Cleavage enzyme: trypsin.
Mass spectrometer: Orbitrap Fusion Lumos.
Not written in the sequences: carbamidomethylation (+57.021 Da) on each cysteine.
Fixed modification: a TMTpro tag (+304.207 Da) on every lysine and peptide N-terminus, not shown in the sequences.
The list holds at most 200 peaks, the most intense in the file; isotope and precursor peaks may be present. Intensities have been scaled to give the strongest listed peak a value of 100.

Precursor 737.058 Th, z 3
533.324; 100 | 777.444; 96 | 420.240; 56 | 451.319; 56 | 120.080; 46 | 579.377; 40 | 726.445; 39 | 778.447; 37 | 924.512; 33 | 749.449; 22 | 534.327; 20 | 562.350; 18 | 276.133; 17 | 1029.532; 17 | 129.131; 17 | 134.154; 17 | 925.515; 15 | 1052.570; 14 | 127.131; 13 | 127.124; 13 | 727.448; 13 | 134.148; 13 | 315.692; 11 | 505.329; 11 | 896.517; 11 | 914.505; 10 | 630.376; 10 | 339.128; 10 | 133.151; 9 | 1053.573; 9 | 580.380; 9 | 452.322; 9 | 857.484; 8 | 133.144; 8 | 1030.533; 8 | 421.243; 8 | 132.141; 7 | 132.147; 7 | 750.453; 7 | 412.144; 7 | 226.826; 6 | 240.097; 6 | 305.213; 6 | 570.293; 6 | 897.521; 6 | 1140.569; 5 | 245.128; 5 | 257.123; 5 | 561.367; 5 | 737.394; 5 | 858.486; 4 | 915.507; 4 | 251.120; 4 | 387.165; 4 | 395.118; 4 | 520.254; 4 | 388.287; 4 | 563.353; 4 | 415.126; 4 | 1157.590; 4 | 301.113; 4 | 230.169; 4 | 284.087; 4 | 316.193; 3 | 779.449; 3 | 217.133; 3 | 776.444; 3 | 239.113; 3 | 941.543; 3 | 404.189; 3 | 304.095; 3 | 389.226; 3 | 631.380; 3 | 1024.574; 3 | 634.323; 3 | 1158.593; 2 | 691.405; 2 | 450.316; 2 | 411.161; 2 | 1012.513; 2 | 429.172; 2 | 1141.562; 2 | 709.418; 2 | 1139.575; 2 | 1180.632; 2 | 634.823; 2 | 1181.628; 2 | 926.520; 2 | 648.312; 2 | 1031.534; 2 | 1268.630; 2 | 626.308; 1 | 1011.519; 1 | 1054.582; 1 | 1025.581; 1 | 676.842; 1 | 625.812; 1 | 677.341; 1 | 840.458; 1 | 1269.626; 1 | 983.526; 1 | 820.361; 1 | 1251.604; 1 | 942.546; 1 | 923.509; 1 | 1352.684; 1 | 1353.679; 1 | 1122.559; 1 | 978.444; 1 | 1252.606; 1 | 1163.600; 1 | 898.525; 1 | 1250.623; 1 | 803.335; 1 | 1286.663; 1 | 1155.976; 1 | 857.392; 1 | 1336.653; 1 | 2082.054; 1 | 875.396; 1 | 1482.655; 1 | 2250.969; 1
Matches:
- DIPFFQQN[Deamidated]GMFQK - 0.99
PTMs: deamidation on N8
Formula: C90[13C]14H155N19[15N]4O27S
Bonds covered: 12 of 12
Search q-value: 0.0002
Protein: Uncharacterized protein (Bd2456, Q6MKE2)
Protein positions: 125-137
Organism: Bdellovibrio bacteriovorus
Stretches of unproven order: none
Annotated peaks: 120.080 imm(F), 127.124 reporter ion, 127.131 reporter ion, 129.131 reporter ion, 132.141 reporter ion, 132.147 reporter ion, 133.144 reporter ion, 133.151 reporter ion, 134.148 reporter ion, 134.154 reporter ion, 217.133 int(PF-CO), 245.128 int(PF), 257.123 int(QQ), 276.133 int(FQ), 301.113 int(QN[Deamidated]G), 304.095 int(N[Deamidated]GM), 305.213 whole tag, 404.189 int(FQQ), 420.240 b1, 421.243 b1 M+1, 429.172 int(QQN[Deamidated]G), 451.319 y1, 452.322 y1 M+1, 505.329 a2, 520.254 int(PFFQ), 533.324 b2, 534.327 b2 M+1, 561.367 y2-H2O, 562.350 y2-NH3, 563.353 y2-NH3 M+1, 579.377 y2, 580.380 y2 M+1, 630.376 b3, 631.380 b3 M+1, 648.312 int(PFFQQ), 709.418 y3-NH3, 726.445 y3, 727.448 y3 M+1, 749.449 a4, 750.453 a4 M+1, 777.444 b4, 778.447 b4 M+1, 779.449 b4 M+2, 840.458 y4-NH3, 857.484 y4, 858.486 y4 M+1, 896.517 a5, 897.521 a5 M+1, 898.525 a5 M+2, 914.505 y5, 915.507 y5 M+1, 924.512 b5, 925.515 b5 M+1, 926.520 b5 M+2, 1012.513 y6-NH3, 1024.574 a6, 1025.581 a6 M+1, 1029.532 y6, 1030.533 y6 M+1, 1031.534 y6 M+2, 1052.570 b6, 1053.573 b6 M+1, 1054.582 b6 M+2, 1140.569 y7-NH3, 1141.562 y7-NH3 M+1, 1157.590 y7, 1158.593 y7 M+1, 1163.600 b7-NH3, 1180.632 b7, 1181.628 b7 M+1, 1268.630 y8-NH3, 1269.626 y8-NH3 M+1, 1352.684 b9, 1353.679 b9 M+1